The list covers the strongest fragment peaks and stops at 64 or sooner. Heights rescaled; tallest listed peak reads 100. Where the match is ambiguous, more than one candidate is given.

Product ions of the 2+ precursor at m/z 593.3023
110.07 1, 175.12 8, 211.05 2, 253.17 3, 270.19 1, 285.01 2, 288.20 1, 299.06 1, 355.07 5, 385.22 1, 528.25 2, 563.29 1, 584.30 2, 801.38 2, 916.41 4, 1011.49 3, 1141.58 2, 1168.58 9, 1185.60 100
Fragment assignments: 175.12 [y1], 528.25 [y4], 801.38 [y7], 916.41 [y8], 270.19 [b2], 385.22 [b3], 1011.49 [b9], 253.17 [b2-NH3], 584.30 [p-H2O++], 1185.60 [p], 110.07 [imm. H]
Candidate: IRDTATSHER (fairly confident)
Mods: none
Molecular formula: C47H80N18O18
Calculated monoisotopic mass: 1184.5898 Da
Precursor mass error: +0.2 ppm
Share of listed intensity explained: 85%
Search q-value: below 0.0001
Protein match: ATP-dependent 6-phosphofructokinase (pfkA, O34529)
Neutral mass: 1184.590 Da
Residues the ladder does not order: I1-R2, T4-T6, S7-E9

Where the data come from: Source species: Bacillus subtilis subsp. subtilis str. 168. Recorded for this sample: strain: 168. Proteins were digested with trypsin. MS used: Q Exactive.